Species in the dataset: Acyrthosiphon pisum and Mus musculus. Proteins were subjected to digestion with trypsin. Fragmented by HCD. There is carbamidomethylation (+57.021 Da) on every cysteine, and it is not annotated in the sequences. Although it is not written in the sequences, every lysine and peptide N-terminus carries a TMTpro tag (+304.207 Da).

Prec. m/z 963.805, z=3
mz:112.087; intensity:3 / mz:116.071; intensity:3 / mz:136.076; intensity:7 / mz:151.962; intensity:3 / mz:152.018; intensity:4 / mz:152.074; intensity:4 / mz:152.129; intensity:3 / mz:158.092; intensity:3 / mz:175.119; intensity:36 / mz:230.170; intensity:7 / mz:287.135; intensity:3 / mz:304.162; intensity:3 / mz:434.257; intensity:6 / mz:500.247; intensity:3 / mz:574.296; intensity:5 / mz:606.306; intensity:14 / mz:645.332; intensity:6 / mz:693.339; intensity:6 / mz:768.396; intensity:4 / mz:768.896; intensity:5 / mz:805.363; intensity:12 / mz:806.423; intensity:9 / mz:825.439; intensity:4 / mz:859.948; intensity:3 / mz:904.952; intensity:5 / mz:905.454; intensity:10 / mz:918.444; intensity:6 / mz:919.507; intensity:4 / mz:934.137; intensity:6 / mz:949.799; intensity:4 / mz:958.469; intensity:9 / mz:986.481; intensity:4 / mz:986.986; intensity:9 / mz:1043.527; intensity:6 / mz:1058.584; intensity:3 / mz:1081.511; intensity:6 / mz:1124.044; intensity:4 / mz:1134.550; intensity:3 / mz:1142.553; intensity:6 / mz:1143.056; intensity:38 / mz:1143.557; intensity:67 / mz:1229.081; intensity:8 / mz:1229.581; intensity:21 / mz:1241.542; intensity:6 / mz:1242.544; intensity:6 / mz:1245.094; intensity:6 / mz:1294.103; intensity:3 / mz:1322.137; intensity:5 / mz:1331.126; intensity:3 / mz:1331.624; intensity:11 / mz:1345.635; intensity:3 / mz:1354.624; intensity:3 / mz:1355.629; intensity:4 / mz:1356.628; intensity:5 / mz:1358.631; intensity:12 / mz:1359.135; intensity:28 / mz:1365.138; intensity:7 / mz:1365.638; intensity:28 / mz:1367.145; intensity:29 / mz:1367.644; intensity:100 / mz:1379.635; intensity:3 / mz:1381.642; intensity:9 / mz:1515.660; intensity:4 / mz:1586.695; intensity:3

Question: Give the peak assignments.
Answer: y1 = 175.12 | y2 = 304.16 | y5 = 574.30 | y6 = 645.33 | y7 = 805.36 | y8 = 918.44 | y9 = 1081.51 | y10 = 1241.54 | y11 = 1354.62 | y19^2 = 1142.55 | b1 = 434.26 | b3 = 606.31 | b4 = 693.34 | b5 = 806.42 | b6 = 919.51 | b11^2 = 768.40 | b13^2 = 904.95 | b14^2 = 986.48 | y1-NH3 = 158.09 | y2-NH3 = 287.14 | y4-NH3 = 500.25 | b7-NH3 = 1058.58 | imm R-NH3 = 112.09 | imm Y = 136.08 | b11^2+i = 768.90 | b13^2+i = 905.45 | b14^2+i = 986.99 | y10+i = 1242.54 | y11+i = 1355.63 | y11+2i = 1356.63

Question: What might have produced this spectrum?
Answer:
1. EGDSLLRTQACLCYICAGNVER (99%)

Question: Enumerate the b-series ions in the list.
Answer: b1, b3, b4, b5, b6, b11, b13 and b14.